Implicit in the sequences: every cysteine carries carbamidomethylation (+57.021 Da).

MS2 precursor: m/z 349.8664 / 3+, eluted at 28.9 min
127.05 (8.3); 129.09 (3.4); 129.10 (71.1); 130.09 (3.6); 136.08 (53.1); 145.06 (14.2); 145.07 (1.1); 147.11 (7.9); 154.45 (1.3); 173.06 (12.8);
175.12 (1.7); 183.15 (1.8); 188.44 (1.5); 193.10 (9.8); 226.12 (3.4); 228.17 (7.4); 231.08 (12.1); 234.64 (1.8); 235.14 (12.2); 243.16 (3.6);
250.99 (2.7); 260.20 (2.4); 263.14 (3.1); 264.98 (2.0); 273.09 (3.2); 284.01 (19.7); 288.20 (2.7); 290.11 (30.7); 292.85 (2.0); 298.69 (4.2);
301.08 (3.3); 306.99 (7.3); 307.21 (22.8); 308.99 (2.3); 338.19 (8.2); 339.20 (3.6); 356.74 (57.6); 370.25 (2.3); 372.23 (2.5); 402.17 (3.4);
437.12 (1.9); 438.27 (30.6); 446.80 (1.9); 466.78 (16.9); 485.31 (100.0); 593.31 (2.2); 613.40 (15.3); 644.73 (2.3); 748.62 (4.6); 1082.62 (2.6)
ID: DGYVKPQIK
Certainty: high, 99%
Modifications: none
Formula: C48H78N12O14
Bond coverage: 7 of 8
Order not shown by the fragments: P6-Q7
Labelled peaks:
127.05 (8.3) <none>; 129.09 (3.4) <none>; 129.10 (71.1) <y1-H2O>; 130.09 (3.6) <y1-NH3>; 136.08 (53.1) <imm Y>; 145.06 (14.2) <a2>; 145.07 (1.1) <none>; 147.11 (7.9) <y1>; 154.45 (1.3) <none>; 173.06 (12.8) <b2>;
175.12 (1.7) <none>; 183.15 (1.8) <none>; 188.44 (1.5) <none>; 193.10 (9.8) <none>; 226.12 (3.4) <int PQ>; 228.17 (7.4) <int VK>; 231.08 (12.1) <none>; 234.64 (1.8) <y4-NH3^2>; 235.14 (12.2) <int YV-CO>; 243.16 (3.6) <y4^2>;
250.99 (2.7) <none>; 260.20 (2.4) <y2>; 263.14 (3.1) <int YV>; 264.98 (2.0) <none>; 273.09 (3.2) <none>; 284.01 (19.7) <none>; 288.20 (2.7) <none>; 290.11 (30.7) <none>; 292.85 (2.0) <none>; 298.69 (4.2) <y5-NH3^2>;
301.08 (3.3) <none>; 306.99 (7.3) <none>; 307.21 (22.8) <y5^2>; 308.99 (2.3) <none>; 338.19 (8.2) <none>; 339.20 (3.6) <int PQI>; 356.74 (57.6) <y6^2>; 370.25 (2.3) <y3-H2O>; 372.23 (2.5) <none>; 402.17 (3.4) <none>;
437.12 (1.9) <none>; 438.27 (30.6) <y7^2>; 446.80 (1.9) <none>; 466.78 (16.9) <y8^2>; 485.31 (100.0) <y4>; 593.31 (2.2) <none>; 613.40 (15.3) <y5>; 644.73 (2.3) <none>; 748.62 (4.6) <none>; 1082.62 (2.6) <none>

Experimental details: Source species: Homo sapiens. Ions fragmented via HCD.